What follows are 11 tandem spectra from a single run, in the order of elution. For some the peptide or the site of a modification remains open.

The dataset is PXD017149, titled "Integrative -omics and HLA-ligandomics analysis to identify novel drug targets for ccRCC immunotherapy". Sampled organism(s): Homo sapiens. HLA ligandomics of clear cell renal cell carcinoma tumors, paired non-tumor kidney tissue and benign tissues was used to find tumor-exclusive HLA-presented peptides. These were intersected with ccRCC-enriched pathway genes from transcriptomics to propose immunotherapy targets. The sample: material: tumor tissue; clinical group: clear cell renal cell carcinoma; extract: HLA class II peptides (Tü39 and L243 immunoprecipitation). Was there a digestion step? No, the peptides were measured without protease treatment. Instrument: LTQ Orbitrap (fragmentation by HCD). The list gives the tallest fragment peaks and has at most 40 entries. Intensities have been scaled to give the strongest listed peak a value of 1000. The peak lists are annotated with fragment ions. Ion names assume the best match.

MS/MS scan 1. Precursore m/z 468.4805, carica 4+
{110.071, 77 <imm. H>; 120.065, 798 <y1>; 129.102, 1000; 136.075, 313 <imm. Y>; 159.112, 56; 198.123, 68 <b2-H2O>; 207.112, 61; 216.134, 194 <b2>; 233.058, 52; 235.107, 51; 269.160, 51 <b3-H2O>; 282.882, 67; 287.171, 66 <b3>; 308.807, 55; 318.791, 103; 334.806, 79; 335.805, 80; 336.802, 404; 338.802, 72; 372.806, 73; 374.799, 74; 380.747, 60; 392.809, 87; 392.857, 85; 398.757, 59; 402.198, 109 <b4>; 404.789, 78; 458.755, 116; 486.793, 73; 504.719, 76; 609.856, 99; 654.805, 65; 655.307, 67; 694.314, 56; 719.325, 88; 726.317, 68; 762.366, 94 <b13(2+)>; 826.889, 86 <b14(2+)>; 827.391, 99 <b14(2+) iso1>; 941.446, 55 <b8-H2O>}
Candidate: SKADYEKHKVYACEVT
Conf.: 90%
Mods: none | Calculated monoisotopic mass: 1869.8931 Da | Precursor error: -0.1 ppm | Intensity explained: 38% | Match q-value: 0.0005 | Residues the ladder does not order: S1-K2, Y5-C13

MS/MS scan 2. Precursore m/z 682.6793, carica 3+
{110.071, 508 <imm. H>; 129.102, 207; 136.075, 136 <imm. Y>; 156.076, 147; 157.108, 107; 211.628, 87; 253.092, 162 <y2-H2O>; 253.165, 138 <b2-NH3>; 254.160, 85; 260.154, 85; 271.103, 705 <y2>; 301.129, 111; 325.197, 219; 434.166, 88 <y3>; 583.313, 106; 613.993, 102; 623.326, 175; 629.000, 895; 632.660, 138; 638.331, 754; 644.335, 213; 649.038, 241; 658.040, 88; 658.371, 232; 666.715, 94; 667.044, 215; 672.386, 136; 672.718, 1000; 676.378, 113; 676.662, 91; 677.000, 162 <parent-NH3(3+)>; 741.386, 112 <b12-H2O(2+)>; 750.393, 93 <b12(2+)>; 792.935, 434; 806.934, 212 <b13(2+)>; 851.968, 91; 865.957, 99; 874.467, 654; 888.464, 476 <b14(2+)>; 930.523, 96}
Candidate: IRSEYKRMYGKSLYHD
Conf.: 60%

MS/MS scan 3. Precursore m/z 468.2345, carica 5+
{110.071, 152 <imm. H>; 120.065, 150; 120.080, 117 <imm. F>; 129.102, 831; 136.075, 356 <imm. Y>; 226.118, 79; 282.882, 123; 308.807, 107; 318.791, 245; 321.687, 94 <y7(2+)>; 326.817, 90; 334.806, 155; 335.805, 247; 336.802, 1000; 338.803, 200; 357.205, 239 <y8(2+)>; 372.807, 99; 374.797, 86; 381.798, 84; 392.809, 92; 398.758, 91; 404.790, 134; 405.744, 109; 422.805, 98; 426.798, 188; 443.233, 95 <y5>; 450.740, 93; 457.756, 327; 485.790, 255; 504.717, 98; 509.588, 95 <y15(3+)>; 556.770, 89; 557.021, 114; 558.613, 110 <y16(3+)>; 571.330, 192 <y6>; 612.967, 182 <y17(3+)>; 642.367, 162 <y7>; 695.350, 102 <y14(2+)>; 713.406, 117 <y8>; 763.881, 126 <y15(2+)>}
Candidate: IGSDKYFHARGNYDAAKRGPGG
Conf.: 90%
Mods: none | Calculated monoisotopic mass: 2336.1410 Da | Precursor error: -2.1 ppm | Intensity explained: 29% | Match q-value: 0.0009 | Residues the ladder does not order: I1-K5, A9-D14, R18-G22

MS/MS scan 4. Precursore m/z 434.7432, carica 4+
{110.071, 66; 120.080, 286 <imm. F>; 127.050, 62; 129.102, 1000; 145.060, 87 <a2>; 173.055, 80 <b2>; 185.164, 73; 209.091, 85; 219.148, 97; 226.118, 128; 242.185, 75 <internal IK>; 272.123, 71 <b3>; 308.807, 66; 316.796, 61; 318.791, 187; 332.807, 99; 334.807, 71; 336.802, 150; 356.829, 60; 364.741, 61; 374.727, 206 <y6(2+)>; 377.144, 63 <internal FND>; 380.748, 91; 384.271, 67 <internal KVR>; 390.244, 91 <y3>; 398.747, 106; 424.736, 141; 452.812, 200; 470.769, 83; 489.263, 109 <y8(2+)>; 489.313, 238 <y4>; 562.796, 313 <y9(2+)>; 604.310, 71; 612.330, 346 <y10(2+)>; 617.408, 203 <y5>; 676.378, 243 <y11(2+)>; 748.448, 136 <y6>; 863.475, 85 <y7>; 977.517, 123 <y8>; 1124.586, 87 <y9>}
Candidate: DGVIKVFNDMKVRKS
Conf.: 99%
Mods: none | Calculated monoisotopic mass: 1734.9451 Da | Precursor error: -0.8 ppm | Intensity explained: 50% | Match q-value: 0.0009 | Species: Homo sapiens | Residues the ladder does not order: D1-G2, R13-S15

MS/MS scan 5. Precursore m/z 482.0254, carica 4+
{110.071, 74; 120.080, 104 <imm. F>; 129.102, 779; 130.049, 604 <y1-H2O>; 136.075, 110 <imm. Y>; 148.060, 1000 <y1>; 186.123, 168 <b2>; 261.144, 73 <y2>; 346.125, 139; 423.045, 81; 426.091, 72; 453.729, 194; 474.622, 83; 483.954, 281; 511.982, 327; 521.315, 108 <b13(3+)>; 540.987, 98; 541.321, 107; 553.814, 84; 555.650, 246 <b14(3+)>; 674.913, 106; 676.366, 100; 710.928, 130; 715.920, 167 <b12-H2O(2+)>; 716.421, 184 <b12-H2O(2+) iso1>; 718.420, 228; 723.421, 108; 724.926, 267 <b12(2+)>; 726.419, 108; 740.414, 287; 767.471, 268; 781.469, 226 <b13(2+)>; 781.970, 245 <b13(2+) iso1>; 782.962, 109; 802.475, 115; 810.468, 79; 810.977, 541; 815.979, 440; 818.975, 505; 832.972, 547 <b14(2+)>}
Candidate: GKKLRVFVYRNSLCIE
Conf.: 90%
Mods: none | Calculated monoisotopic mass: 1924.0717 Da | Precursor error: +0.4 ppm | Intensity explained: 43% | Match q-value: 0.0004 | Species: Homo sapiens | Residues the ladder does not order: G1-K2, K3-S12

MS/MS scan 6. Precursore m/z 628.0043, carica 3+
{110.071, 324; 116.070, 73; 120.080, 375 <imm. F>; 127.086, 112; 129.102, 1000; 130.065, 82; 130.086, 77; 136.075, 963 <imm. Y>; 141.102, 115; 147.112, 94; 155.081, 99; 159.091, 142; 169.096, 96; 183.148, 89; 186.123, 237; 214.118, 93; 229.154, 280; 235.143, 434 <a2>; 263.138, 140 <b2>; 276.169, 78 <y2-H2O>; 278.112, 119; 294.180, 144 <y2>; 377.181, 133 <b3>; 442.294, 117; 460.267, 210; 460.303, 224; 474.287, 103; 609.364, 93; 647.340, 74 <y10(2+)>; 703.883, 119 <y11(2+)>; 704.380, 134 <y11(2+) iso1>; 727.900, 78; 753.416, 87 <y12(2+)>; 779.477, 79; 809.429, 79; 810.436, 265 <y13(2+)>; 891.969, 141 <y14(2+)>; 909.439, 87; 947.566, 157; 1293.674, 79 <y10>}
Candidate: VYNVLYYRNGKAFKF
Conf.: 90%
Mods: none | Calculated monoisotopic mass: 1880.9937 Da | Precursor error: -1.4 ppm | Intensity explained: 43% | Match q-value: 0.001 | Residues the ladder does not order: Y6-F13, K14-F15

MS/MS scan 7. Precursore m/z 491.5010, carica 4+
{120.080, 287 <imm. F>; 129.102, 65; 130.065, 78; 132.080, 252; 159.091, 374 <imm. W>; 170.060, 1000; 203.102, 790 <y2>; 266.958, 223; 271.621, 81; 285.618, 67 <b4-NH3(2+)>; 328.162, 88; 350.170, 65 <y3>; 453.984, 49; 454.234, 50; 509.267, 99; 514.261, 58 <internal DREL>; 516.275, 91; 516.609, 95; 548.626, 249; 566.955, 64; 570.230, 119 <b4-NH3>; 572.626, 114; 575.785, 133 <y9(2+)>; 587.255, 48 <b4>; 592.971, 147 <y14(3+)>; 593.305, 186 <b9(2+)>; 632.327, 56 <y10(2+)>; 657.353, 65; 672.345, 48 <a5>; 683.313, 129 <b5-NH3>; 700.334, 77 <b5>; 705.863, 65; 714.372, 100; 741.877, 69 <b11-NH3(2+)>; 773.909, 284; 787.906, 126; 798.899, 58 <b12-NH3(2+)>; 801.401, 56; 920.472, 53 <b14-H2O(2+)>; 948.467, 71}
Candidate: WDRELISERWKNFPS
Conf.: 99%
Mods: none | Calculated monoisotopic mass: 1961.9748 Da | Precursor error: +0.1 ppm | Intensity explained: 45% | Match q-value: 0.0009 | Species: Homo sapiens | Residues the ladder does not order: D2-E4, S7-R9, W10-N12, P14-S15

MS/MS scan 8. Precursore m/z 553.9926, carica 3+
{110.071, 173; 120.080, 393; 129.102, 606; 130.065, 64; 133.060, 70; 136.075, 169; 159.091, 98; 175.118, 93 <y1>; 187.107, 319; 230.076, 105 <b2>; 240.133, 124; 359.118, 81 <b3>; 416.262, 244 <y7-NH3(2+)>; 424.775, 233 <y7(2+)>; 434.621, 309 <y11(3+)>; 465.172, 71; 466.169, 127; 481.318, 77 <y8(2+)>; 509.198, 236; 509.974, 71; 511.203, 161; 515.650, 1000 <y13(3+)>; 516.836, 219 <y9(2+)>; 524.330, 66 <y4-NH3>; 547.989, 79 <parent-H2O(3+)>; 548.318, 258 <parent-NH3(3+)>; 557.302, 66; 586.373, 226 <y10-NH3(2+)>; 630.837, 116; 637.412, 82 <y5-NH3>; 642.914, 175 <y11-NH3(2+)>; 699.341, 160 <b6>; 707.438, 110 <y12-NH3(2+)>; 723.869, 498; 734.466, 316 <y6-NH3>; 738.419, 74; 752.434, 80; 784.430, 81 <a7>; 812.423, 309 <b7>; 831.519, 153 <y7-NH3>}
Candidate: DNELRALPPLRLPR
Conf.: 90%
Mods: none | Calculated monoisotopic mass: 1658.9580 Da | Precursor error: -1.2 ppm | Intensity explained: 55% | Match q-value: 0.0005 | Species: Homo sapiens | Residues the ladder does not order: L4-R5, P8-P13

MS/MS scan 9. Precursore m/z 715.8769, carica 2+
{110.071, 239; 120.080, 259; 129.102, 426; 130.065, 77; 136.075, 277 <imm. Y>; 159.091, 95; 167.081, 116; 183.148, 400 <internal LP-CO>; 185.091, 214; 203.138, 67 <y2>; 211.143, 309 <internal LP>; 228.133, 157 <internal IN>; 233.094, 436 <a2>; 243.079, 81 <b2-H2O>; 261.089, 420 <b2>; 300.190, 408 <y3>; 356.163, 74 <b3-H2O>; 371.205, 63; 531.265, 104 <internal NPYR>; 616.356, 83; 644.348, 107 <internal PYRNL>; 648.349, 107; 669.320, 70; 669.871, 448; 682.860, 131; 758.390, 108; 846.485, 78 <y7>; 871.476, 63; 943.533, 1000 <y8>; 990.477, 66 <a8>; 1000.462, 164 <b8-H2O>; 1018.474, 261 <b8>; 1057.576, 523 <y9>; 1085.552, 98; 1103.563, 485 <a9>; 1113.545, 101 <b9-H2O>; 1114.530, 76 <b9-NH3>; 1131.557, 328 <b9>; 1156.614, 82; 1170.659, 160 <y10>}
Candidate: EMINPYRNLPLA
Conf.: 99%
Mods: none | Calculated monoisotopic mass: 1429.7388 Da | Precursor error: +0.3 ppm | Intensity explained: 69% | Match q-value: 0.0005 | Species: Homo sapiens | Residues the ladder does not order: E1-M2, Y6-N8, L11-A12

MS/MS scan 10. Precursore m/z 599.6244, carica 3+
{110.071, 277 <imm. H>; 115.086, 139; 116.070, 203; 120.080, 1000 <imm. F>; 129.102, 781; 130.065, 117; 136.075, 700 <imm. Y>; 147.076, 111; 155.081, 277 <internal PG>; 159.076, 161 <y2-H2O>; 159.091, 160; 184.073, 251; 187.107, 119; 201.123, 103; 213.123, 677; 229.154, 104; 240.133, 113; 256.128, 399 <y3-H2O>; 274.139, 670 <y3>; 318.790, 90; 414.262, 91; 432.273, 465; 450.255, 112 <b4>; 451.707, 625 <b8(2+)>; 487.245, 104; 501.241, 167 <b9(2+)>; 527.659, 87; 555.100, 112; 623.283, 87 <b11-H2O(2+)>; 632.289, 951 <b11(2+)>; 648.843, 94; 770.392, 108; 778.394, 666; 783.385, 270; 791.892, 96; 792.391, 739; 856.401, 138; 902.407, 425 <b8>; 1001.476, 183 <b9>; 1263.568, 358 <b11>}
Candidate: HRGVYSSDVFDIFPGT
Conf.: 90%
Mods: none | Calculated monoisotopic mass: 1795.8529 Da | Precursor error: -0.9 ppm | Intensity explained: 52% | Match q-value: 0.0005 | Species: Homo sapiens | Residues the ladder does not order: H1-V4, Y5-D8, F10-D11, I12-F13, P14-T16

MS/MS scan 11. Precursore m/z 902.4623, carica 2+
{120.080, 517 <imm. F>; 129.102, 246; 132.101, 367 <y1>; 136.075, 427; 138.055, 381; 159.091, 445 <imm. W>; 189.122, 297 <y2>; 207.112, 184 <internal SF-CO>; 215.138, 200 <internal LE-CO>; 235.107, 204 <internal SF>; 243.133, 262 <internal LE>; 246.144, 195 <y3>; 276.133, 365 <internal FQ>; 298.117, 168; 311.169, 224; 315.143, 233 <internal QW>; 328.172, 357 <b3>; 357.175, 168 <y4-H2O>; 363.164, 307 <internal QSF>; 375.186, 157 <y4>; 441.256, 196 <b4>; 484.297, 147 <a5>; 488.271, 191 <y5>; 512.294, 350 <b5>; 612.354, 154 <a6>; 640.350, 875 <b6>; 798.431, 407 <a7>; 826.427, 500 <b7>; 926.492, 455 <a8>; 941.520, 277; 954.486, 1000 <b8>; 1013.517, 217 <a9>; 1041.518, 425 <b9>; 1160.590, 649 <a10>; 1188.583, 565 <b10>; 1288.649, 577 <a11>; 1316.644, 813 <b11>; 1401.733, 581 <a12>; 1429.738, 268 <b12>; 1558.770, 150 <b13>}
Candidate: GNRIAQWQSFQLEGGL
Conf.: 99%
Mods: none | Calculated monoisotopic mass: 1802.9064 Da | Precursor error: +2.0 ppm | Intensity explained: 88% | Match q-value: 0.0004 | Species: Homo sapiens | Residues the ladder does not order: G1-R3